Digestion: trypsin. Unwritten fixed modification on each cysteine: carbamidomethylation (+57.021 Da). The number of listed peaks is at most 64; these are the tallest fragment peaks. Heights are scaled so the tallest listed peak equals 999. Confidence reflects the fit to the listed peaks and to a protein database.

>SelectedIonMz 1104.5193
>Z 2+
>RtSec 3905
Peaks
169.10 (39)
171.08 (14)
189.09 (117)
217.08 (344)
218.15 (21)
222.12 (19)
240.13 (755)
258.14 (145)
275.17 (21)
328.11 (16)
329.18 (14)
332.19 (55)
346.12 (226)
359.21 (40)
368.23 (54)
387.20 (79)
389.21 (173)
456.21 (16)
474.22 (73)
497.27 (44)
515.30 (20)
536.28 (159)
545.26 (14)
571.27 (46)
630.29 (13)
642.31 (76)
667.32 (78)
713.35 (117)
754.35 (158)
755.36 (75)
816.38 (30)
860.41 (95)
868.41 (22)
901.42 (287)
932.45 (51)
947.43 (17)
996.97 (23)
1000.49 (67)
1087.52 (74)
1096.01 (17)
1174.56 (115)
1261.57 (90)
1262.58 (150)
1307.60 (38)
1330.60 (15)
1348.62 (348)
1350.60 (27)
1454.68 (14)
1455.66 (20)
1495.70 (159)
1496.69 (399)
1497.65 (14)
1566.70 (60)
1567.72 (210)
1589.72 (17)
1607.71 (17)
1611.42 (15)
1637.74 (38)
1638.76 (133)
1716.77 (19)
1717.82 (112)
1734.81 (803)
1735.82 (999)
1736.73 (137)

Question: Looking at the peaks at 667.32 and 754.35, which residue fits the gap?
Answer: Between the peaks lies a gap of 87.03, matching serine (S), for which the residue mass is 87.03.

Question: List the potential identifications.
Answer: SEEKPAAFSSSSVFSMFGGGAK
ID confidence: very strong
Alternative assignments: -

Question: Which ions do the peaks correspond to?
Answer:
m/z 218.15: y2
m/z 275.17: y3
m/z 332.19: y4
m/z 389.21: y5
m/z 536.28: y6
m/z 667.32: y7
m/z 754.35: y8
m/z 901.42: y9
m/z 1000.49: y10
m/z 1087.52: y11
m/z 1174.56: y12
m/z 1261.57: y13
m/z 1348.62: y14
m/z 1495.70: y15
m/z 1566.70: y16
m/z 1637.74: y17
m/z 1734.81: y18
m/z 217.08: b2
m/z 346.12: b3
m/z 474.22: b4
m/z 571.27: b5
m/z 642.31: b6
m/z 713.35: b7
m/z 860.41: b8
m/z 947.43: b9
m/z 1307.60: b13
m/z 1454.68: b14
m/z 258.14: y3-NH3
m/z 1330.60: y14-H2O
m/z 1717.82: y18-NH3
m/z 328.11: b3-H2O
m/z 456.21: b4-H2O
m/z 189.09: a2
m/z 1096.01: p-NH3++
m/z 169.10: int. PA
m/z 240.13: int. PAA
m/z 368.23: int. KPAA
m/z 387.20: int. PAAF
m/z 1735.82: y18 M+1

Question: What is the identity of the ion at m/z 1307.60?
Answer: m/z: 1307.60 | Ion: b13 | Description: the first 13 residues (SEEKPAAFSSSSV), charge 1+

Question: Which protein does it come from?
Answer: RanBD1 domain-containing protein (SMACR_01879, A0A8S8ZYP0), residues 25 to 46.

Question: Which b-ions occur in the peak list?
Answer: b2, b3, b4, b5, b6, b7, b8, b9, b13 and b14.